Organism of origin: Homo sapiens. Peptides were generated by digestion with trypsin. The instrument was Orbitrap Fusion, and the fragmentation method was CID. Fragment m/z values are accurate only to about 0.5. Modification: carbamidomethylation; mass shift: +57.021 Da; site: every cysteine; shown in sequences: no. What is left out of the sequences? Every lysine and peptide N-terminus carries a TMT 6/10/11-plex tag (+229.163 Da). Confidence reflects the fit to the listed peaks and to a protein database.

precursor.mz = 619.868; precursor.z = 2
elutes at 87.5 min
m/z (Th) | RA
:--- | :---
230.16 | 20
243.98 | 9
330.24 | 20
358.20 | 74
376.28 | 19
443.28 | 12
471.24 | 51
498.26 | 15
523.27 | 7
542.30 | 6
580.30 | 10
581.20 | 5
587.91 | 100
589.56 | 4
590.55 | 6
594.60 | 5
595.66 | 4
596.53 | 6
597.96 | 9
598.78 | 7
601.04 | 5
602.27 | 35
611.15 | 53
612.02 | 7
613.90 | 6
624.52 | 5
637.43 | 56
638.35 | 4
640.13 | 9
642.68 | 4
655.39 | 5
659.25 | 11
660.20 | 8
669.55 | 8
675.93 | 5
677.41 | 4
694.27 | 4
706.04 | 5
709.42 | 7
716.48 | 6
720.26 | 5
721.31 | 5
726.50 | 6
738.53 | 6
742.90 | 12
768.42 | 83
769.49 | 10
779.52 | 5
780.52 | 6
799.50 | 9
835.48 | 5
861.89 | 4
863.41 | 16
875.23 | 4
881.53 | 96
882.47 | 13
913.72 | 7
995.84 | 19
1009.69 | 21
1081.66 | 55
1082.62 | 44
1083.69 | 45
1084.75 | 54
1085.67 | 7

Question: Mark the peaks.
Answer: 376.28 (y1), 523.27 (y2), 580.30 (y3), 637.43 (y4), 768.42 (y5), 881.53 (y6), 358.20 (b1), 471.24 (b2), 602.27 (b3), 659.25 (b4), 716.48 (b5), 863.41 (b6), 330.24 (a1), 443.28 (a2), 835.48 (a6), 611.15 (parent-H2O++), 581.20 (y3 iso1), 638.35 (y4 iso1), 769.49 (y5 iso1), 882.47 (y6 iso1)

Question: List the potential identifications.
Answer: QIMGGFK
Estimated probability: 99%
Other candidates: none

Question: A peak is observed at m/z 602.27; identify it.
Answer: The ion b3 gives the peak at m/z 602.27; it corresponds to the first 3 residues (QIM), charge 1+.

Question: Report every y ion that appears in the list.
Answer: y1, y2, y3, y4, y5 and y6.

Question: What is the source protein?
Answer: Protein kinase C and casein kinase substrate in neurons protein 1 (PACSIN1, Q9BY11), residues 124 to 130.

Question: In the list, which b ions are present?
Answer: b1, b2, b3, b4, b5 and b6.